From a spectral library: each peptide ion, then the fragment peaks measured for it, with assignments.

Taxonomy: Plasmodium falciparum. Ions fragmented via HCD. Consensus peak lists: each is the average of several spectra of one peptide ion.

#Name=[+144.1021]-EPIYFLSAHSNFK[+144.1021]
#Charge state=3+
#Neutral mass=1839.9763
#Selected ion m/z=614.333
|Ion m/z|rel_int (%)|annotation|
|:-:|:-:|:-:|
|110.071|81|immonium H|
|127.087|9||
|129.102|18||
|136.076|55|immonium Y|
|145.108|57|intact tag|
|157.097|8||
|163.086|11||
|175.119|20||
|183.149|43|internal PI-CO|
|191.081|10||
|199.107|6||
|199.180|6||
|201.123|8|internal LS|
|211.144|35|internal PI|
|215.139|10||
|224.161|7||
|225.098|8|internal HS|
|228.134|11||
|228.182|19||
|243.133|7||
|246.156|22|a1|
|274.151|29|b1|
|276.134|12||
|283.144|10|internal YF-CO|
|291.215|100|y1|
|301.199|10||
|311.138|7|internal YF|
|319.140|11||
|344.709|8||
|348.236|37||
|371.205|11|b2|
|374.207|16|internal PIY|
|378.247|6||
|379.707|8|y5-H2O²⁺|
|387.247|6||
|388.712|9|y5²⁺|
|393.235|13||
|402.246|12||
|404.299|8||
|405.259|11||
|438.283|24|y2|
|448.739|9||
|456.295|7|a3|
|459.269|9||
|477.279|21||
|484.289|24|b3|
|490.312|7||
|498.274|6||
|552.327|17|y3|
|590.364|11||
|619.353|7|a4|
|639.359|35|y4|
|647.352|24|b4|
|658.401|12||
|677.846|9||
|688.412|9||
|706.928|12||
|745.415|7||
|747.875|7||
|776.418|9|y5|
|785.466|8||
|794.422|11|b5|
|846.411|8||
|934.486|7|y7|
Confidence: 99%